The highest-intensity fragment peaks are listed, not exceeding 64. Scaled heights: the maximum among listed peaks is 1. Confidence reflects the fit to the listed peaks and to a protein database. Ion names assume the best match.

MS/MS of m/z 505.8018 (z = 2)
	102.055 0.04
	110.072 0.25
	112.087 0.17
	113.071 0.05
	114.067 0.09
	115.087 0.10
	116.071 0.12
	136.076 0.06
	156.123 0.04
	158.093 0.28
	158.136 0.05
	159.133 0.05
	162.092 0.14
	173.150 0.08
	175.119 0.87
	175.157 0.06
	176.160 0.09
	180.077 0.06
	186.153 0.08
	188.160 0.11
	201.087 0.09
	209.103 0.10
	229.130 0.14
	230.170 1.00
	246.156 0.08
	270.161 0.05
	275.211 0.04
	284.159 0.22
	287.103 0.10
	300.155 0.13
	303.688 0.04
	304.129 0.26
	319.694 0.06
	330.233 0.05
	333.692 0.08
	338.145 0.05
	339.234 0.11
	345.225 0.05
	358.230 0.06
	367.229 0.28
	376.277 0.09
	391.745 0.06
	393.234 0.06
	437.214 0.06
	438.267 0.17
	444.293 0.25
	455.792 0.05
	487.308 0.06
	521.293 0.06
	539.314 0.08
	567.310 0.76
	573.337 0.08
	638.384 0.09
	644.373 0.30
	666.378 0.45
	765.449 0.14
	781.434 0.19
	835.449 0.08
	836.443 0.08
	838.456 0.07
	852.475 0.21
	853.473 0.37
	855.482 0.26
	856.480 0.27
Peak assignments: 175.119 is y1 +R | 246.156 is y2 +A | 345.225 is y3 +V | 444.293 is y4 +V | 573.337 is y5 +E | 644.373 is y6 +A | 367.229 is b1 +[+229.1629]-H | 438.267 is b2 +A | 567.310 is b3 +E | 666.378 is b4 +V | 333.692 is b4++ | 765.449 is b5 +V | 158.093 is y1-NH3 | 229.130 is y2-NH3 | 339.234 is a1 | 539.314 is a3 | 638.384 is a4 | 201.087 is internal AE | 300.155 is internal AEV | 102.055 is Imm-E | 110.072 is Imm-H | 112.087 is Imm-R-NH3 | 230.170 is cleaved tag
Suggested sequence: [+229.1629]-HAEVVAR
Reliability: confident, 99%
Not ruled out: none close
Molecular formula: C41[13C]4H76N13[15N]O12
Calculated mass: 1009.5872 Da
Share of listed intensity explained: 58%
Bond coverage: 6 of 6
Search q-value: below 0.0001
Protein's organism: Mus musculus
Neutral mass: 1009.589 Da

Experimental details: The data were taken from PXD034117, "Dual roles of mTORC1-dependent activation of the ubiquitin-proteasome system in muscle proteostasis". The sample is from Mus musculus. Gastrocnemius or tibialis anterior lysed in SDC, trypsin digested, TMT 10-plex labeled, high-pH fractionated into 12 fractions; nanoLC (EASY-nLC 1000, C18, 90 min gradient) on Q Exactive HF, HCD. Recorded for this sample: material: skeletal muscle. The proteins were cleaved with trypsin. The instrument used was Q Exactive HF.